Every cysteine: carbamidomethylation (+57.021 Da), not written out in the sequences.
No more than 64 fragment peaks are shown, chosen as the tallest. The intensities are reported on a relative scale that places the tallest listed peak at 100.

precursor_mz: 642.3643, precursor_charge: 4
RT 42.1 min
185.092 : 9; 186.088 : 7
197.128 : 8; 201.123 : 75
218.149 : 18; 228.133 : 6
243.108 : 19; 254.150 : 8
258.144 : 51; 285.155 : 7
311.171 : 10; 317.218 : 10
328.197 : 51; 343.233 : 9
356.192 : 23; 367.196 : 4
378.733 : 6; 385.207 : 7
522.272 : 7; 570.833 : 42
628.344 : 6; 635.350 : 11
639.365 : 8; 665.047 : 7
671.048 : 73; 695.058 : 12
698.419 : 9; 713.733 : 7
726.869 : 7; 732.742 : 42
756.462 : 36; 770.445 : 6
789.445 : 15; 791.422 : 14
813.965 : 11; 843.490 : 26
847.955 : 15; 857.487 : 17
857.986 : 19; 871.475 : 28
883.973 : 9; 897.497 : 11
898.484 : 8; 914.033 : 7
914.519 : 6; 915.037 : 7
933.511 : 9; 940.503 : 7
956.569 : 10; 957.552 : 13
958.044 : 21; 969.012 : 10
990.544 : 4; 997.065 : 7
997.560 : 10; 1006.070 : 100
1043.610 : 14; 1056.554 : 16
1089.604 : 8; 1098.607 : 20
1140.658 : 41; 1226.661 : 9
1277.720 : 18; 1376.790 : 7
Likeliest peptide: TVGLGGAPSLSHLVHPSLSPSAALVAK, almost certain, 99%
Modifications: none; Calculated monoisotopic mass: 2565.4279 Da; Error: +0.1 ppm; Bonds covered: 18 of 26; Protein: Very long-chain specific acyl-CoA dehydrogenase, mitochondrial (NEZAVI_LOCUS13486, A0A9P0HM53)
Annotated peaks:
  185.092 internal PS
  186.088 internal GGA
  201.123 b2
  218.149 y2
  228.133 internal GLG
  258.144 b3
  285.155 internal GLGG
  317.218 y3
  378.733 y8 2+
  385.207 internal PSLS
  570.833 y12 2+
  635.350 b8-H2O
  639.365 y13 2+
  671.048 y20 3+
  713.733 y22 3+
  732.742 y23 3+
  756.462 y8
  770.445 y24 3+
  789.445 y25 3+
  813.965 y16 2+
  843.490 y9
  857.487 y17 2+
  857.986 y17 2+ 13C
  914.033 y18 2+
  940.503 b11
  956.569 y10
  957.552 y19 2+
  997.065 y20-H2O 2+
  997.560 y20-NH3 2+
  1006.070 y20 2+
  1043.610 y11
  1089.604 y23-H2O 2+
  1098.607 y23 2+
  1140.658 y12
  1277.720 y13
  1376.790 y14

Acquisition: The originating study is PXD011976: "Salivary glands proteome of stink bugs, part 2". The sample comes from Nezara viridula. Sample details: material: salivary glands; sex and stage: mature female; extract: soluble protein extract, trypsin digest. Protein digestion was performed with trypsin. The mass spectrometer was Q Exactive Plus.